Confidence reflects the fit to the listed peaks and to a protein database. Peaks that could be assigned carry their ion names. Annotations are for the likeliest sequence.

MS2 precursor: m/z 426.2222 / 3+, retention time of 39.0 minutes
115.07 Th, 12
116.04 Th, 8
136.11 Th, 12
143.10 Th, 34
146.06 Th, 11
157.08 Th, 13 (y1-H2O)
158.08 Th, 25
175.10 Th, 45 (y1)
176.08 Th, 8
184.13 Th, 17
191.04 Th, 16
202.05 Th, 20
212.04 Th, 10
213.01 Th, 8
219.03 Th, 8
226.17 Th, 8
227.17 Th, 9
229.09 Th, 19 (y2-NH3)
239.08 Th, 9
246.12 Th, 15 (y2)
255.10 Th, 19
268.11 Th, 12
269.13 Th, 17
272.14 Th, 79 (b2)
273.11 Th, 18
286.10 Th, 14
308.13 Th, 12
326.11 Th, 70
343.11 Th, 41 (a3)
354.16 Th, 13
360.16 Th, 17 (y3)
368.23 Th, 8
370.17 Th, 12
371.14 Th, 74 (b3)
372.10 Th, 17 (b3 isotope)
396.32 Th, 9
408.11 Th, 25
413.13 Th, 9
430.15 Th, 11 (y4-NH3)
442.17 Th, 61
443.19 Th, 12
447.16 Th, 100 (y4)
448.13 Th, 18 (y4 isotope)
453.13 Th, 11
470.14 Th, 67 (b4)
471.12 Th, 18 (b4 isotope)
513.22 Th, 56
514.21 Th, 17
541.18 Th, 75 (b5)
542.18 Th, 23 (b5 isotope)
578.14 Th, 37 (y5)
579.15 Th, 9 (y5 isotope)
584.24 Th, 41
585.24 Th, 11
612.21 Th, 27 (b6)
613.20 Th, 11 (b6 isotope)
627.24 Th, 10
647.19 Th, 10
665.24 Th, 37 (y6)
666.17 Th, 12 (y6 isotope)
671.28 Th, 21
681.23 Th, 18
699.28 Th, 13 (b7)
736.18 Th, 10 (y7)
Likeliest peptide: RDVVAASMSNAR (99%)
Modified residues: none
Calculated monoisotopic mass: 1275.6354 Da
Cleavages seen: 10 of 11
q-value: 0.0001

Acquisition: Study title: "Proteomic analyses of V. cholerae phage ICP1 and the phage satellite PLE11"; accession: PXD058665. Species listed for the study: Vibrio cholerae O1 biovar El Tor str. N16961 and Vibrio phage ICP1_2006_E. Conditions of this sample: strain: ICP1_2006_Dha_E deltaCRISPR deltacas2-3; material: purified ICP1 virions; genotype: PLE-negative host; treatment: infection with ICP1_2006_Dha_E deltaCRISPR deltacas2-3 at MOI 2.5. Proteins were digested with trypsin. Acquired on Orbitrap Fusion Lumos with HCD. Low-resolution MS/MS; allow 0.5 m/z on fragment masses.